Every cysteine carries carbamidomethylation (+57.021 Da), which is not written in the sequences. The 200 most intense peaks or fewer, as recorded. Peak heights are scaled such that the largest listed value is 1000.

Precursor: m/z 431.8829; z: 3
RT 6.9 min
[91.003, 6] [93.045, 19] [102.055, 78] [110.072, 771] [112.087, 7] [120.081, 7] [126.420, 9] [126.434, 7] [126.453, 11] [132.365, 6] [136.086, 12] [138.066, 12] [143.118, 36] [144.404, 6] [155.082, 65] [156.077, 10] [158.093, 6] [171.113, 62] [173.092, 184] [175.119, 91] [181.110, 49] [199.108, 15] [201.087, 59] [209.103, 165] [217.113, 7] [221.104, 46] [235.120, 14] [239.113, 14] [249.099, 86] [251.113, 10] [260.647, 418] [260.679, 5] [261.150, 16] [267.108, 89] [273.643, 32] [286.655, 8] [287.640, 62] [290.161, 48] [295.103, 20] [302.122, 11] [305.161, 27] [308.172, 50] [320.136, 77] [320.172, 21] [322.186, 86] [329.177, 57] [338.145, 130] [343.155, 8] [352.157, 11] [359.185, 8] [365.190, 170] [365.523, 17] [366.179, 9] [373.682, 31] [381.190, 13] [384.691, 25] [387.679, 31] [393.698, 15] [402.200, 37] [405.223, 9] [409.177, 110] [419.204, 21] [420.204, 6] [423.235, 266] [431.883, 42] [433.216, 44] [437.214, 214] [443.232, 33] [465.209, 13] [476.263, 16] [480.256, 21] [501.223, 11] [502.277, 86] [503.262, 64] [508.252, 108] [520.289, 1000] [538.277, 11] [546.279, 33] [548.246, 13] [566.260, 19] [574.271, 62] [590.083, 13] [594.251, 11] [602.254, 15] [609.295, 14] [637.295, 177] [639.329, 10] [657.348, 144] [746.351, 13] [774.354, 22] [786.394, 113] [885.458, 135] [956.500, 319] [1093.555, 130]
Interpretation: AEHAVEHPTFR (99%)
Modifications: none | Molecular formula: C57H84N18O17 | Bond coverage: 9 of 10 | From protein: Cytochrome P450 (SMACR_05258, A0A8S8ZUG8) | Location: 207-217 | Organism: Sordaria macrospora | Observed mass: 1292.627 Da | Order not shown by the fragments: A1-E2
Marked peaks: 175.12 is y1, 322.19 is y2, 423.24 is y3, 520.29 is y4, 260.65 is y4(2+), 657.35 is y5, 329.18 is y5(2+), 786.39 is y6, 393.70 is y6(2+), 885.46 is y7, 443.23 is y7(2+), 956.50 is y8, 1093.56 is y9, 365.19 is y9(3+), 201.09 is b2, 338.15 is b3, 508.25 is b5, 637.30 is b6, 774.35 is b7, 387.68 is b7(2+), 158.09 is y1-NH3, 305.16 is y2-NH3, 405.22 is y3-H2O, 502.28 is y4-H2O, 503.26 is y4-NH3, 320.17 is y5-H2O(2+), 384.69 is y6-H2O(2+), 538.28 is y9-H2O(2+), 320.14 is b3-H2O, 173.09 is a2, 480.26 is a5, 609.30 is a6, 431.88 is p(3+), 143.12 is int(AV-CO), 171.11 is int(AV), 181.11 is int(HA-CO), 199.11 is int(PT), 209.10 is int(HA), 235.12 is int(HP), 239.11 is int(EH-CO), 249.10 is int(EH-H2O), 267.11 is int(EH), 308.17 is int(HAV), 366.18 is int(VEH), 437.21 is int(EHAV), 465.21 is int(EHPT), 102.06 is immonium E, 110.07 is immonium H, 112.09 is immonium R-NH3, 120.08 is immonium F, 261.15 is y4(2+) M+1, 365.52 is y9(3+) M+1

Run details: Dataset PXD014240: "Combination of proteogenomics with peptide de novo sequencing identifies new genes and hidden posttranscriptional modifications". Material from Sordaria macrospora was analysed. Conditions of this sample: strain: R19027 (wild type); genotype: wild type; genome: PRJNA391581; material: mycelium; time: 7 days; medium: BMM liquid medium; method: trypsin digestion, pH 8. The proteins had been digested by trypsin.